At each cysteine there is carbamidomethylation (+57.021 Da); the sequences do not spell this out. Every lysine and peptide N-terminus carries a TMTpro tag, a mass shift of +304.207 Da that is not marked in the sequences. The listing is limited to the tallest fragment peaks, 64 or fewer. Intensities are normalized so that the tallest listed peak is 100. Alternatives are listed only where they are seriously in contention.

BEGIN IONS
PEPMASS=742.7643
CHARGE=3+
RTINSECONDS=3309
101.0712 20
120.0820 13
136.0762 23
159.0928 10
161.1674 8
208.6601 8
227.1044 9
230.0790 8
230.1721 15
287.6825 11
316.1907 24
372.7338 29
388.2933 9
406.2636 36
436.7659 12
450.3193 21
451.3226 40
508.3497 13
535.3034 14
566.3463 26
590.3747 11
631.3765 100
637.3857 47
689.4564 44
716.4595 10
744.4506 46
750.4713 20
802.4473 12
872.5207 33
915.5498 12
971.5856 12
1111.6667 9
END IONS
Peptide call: TPAGLQVLNDYLADK, 99%
Mods: only the fixed ones; Formula: C88[13C]14H166N20[15N]4O30; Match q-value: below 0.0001; Precursor neutral mass: 2225.271 Da; Order not shown by the fragments: P2-G4, L5-Q6, L8-Y11
Matched peaks:
immonium Q 101.0712
immonium Y 136.0762
int(ND) 230.0790
b1 406.2636
y1 451.3226
y2 566.3463
b4 631.3765
y3 637.3857
y4 750.4713
b6 872.5207
b7 971.5856

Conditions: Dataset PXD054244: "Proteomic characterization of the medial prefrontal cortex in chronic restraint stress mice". Material from Mus musculus was analysed. Recorded for this sample: material: medial prefrontal cortex. The protein sample was treated with trypsin for digestion. Spectra were acquired on Orbitrap Fusion Lumos.